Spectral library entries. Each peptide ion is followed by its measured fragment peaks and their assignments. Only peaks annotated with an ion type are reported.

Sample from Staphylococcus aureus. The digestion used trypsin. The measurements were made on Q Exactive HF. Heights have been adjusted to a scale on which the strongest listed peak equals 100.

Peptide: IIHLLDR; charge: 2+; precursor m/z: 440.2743
86.097 100 imm(L/I)
110.072 84 imm(H)
112.087 4 imm(R-NH3)
158.093 5 y1-NH3
175.119 48 y1
199.181 30 a2
223.155 27 int. IH-CO
227.175 3 b2
251.150 31 int. IH
273.119 7 y2-NH3
290.146 5 y2
318.185 1 y5-H2O 2+
327.190 43 y5 2+
346.224 8 b3-H2O
364.234 12 b3
383.731 2 y6 2+
386.203 3 y3-NH3
403.230 27 y3
479.263 3 int. HLLD
499.287 2 y4-NH3
516.314 41 y4
636.346 1 y5-NH3
653.373 19 y5
Match confidence: 99%

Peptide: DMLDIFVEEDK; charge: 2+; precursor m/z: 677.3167
102.055 15 imm(E)
120.081 62 imm(F)
129.102 62 y1-H2O
130.086 43 y1-NH3
147.113 67 y1
219.080 100 a2
247.075 49 b2
262.140 22 y2
520.229 28 y4
619.294 18 y5
766.365 14 y6
Match confidence: 99%

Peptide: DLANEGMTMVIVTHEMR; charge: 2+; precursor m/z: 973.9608
175.119 25 y1
185.129 6 int. LA
186.088 18 int. AN
201.124 100 a2
216.098 9 int. NE-CO
226.083 14 int. NE-H2O
229.119 81 b2
233.095 7 int. MT
239.114 11 int. TH
244.093 31 int. NE
267.109 7 int. HE
299.172 8 int. LAN
300.155 26 b3
301.115 19 int. NEG
306.160 37 y2
315.130 12 int. ANE
332.165 7 int. TMV
368.156 8 int. THE
414.199 8 b4
435.202 14 y3
526.212 7 b5-NH3
543.241 14 b5
555.236 11 y4-NH3
572.261 32 y4
583.235 12 b6-NH3
656.282 12 y5-NH3
673.308 60 y5
772.377 66 y6
815.325 7 b8-NH3
885.462 87 y7
984.530 67 y8
1115.571 58 y9
1199.599 7 y10-NH3
1216.619 92 y10
1347.657 30 y11
1404.680 78 y12
1515.702 6 y13-H2O
1533.725 21 y13
1647.768 10 y14
Match confidence: 99%

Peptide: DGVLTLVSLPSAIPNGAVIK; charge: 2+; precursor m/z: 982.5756
187.144 8 int. LT-CO
197.128 12 int. LT-H2O
212.103 9 int. PN
215.139 22 int. LT
238.119 12 int. PSA-H2O
244.129 13 a3
256.129 20 int. PSA
269.124 13 int. PNG
270.181 8 int. GVL
272.124 49 b3
340.161 35 int. PNGA
341.218 19 int. GAVI
359.265 8 y3
369.213 17 int. LPSA
385.208 16 b4
439.230 58 int. PNGAV
458.261 8 a5
468.245 62 b5-H2O
486.256 21 b5
487.323 14 y5
552.314 33 int. PNGAVI
571.347 6 a6
581.329 38 b6-H2O
599.340 15 b6
681.394 15 y7-NH3
767.429 6 b8-H2O
811.504 12 y8
882.541 7 y9
1049.606 6 y11-NH3
1066.625 100 y11
1179.712 10 y12
1266.741 20 b13
1365.808 10 y14
Match confidence: 99%